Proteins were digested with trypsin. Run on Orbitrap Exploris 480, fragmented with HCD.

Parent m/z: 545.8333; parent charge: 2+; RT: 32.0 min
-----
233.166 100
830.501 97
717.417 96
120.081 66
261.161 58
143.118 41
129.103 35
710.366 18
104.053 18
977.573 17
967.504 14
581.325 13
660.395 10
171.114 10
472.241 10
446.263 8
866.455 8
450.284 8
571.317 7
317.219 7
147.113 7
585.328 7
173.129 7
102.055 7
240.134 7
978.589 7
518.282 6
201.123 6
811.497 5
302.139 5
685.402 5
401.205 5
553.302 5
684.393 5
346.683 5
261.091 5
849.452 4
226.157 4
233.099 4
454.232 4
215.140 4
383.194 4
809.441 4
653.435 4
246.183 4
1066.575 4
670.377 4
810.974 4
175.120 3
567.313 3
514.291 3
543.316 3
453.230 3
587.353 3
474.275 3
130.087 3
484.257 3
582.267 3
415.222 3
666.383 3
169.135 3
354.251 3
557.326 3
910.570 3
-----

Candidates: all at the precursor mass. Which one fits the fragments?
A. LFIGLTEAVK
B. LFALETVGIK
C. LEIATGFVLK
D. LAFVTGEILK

LFIGLTEAVK (A).

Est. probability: 99%
Fragment annotation: 102.06 = imm(E), 120.08 = imm(F), 129.10 = y1-H2O, 130.09 = y1-NH3, 143.12 = int(IG-CO), 147.11 = y1, 171.11 = int(IG), 215.14 = int(LT), 233.17 = a2, 246.18 = y2, 261.16 = b2, 317.22 = y3, 401.21 = int(GLTE), 415.22 = int(LTEA), 446.26 = y4, 660.40 = y6, 717.42 = y7, 830.50 = y8, 977.57 = y9